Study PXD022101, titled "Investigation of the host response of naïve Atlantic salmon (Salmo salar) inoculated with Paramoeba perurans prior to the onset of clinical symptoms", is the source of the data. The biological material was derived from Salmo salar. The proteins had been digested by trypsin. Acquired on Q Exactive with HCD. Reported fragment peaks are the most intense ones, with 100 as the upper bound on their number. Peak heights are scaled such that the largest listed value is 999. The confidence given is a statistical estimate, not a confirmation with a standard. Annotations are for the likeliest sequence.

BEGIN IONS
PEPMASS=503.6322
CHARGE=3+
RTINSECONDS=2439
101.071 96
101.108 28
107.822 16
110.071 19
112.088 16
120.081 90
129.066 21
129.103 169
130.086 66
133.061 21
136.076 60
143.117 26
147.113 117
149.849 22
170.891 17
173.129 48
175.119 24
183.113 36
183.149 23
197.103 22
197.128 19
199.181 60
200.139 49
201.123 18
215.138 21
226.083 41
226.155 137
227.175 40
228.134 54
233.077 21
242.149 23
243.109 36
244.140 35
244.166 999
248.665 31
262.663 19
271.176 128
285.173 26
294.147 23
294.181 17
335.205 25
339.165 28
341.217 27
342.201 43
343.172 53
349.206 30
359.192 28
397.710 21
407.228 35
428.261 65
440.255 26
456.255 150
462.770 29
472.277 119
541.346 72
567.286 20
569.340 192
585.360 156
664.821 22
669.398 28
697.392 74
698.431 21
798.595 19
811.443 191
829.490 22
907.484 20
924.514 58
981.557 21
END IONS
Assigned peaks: 101.071: imm Q, 101.108: imm K, 112.088: imm R-NH3, 129.103: y1-H2O, 130.086: y1-NH3, 147.113: y1, 197.103: b2-NH3, 199.181: LL-CO internal, 200.139: NL-CO internal, 226.155: y2-H2O, 227.175: LL internal, 228.134: NL internal, 242.149: LQ internal, 243.109: QN internal, 244.166: y2, 285.173: b5^2, 341.217: y6-NH3^2, 342.201: ILD internal, 343.172: b3, 349.206: b6^2, 359.192: y3, 397.710: b7-NH3^2, 428.261: a4, 456.255: b4, 462.770: b8^2, 472.277: y4, 541.346: a5, 569.340: b5, 585.360: y5, 697.392: b6, 811.443: b7, 924.514: b8
Peptide candidates:
1) GRELLQNLILDPK [99%]
Chemical formula: C67H117N19O20; Intensity explained: 75%; Bonds covered: 10 of 12; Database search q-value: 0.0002; Source protein: Protein LEG1 homolog (LOC106607754, A0A1S3S853); Species: Salmo salar; Precursor neutral mass: 1507.875 Da; Order taken from the database: G1-E3